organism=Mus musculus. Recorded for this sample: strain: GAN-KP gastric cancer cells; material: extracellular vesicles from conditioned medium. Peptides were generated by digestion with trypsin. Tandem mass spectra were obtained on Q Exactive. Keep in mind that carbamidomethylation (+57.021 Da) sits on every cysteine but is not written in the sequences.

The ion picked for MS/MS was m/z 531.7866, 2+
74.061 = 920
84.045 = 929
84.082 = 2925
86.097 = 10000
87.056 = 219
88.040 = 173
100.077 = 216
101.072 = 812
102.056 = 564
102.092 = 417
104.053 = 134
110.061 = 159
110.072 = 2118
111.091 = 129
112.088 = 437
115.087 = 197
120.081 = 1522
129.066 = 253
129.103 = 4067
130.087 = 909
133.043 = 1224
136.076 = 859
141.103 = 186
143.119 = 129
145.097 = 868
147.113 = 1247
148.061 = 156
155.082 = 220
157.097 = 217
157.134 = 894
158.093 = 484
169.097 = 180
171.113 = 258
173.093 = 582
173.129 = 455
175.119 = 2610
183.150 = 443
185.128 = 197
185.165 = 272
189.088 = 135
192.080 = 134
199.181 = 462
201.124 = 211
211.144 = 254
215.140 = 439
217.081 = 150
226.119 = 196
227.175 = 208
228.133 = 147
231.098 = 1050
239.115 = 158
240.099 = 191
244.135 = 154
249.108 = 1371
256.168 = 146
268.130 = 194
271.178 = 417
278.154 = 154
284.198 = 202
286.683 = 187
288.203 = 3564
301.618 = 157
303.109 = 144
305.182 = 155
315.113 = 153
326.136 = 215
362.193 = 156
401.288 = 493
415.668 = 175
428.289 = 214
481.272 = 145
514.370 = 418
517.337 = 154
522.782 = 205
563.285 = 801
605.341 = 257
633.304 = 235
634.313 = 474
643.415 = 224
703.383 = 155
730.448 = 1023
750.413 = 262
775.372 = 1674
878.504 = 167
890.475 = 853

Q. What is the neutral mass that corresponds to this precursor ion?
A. With 1.00728 as the proton mass, (m/z − 1.00728) × 2 = 1061.559 Da.

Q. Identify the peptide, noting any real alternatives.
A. ATCSEIILR
Chance of being right: 99%

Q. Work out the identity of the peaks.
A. L/I immonium at 86.097 | y2 at 288.203 | y1 at 175.119 | b7 at 775.372 | C(cam) immonium at 133.043 | y6 at 730.448 | E-H2O immonium at 84.045 | T immonium at 74.061 | a2 at 145.097 | y7 at 890.475 | b2 at 173.093 | E immonium at 102.056 | y3 at 401.288 | y1-NH3 at 158.093 | II-CO internal at 199.181 | R-NH3 immonium at 112.088 | y4 at 514.370 | y2-NH3 at 271.178 | y5 at 643.415 | b2-H2O at 155.082 | II internal at 227.175 | precursor-H2O++ at 522.782 | b3-H2O at 315.113 | SE internal at 217.081 | SE-CO internal at 189.088

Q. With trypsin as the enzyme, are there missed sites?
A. None were missed.

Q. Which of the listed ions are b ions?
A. b2 and b7.

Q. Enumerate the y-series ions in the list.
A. y1, y2, y3, y4, y5, y6 and y7.

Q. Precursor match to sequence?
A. m/z (calc) = 531.7842; error = +4.4 ppm.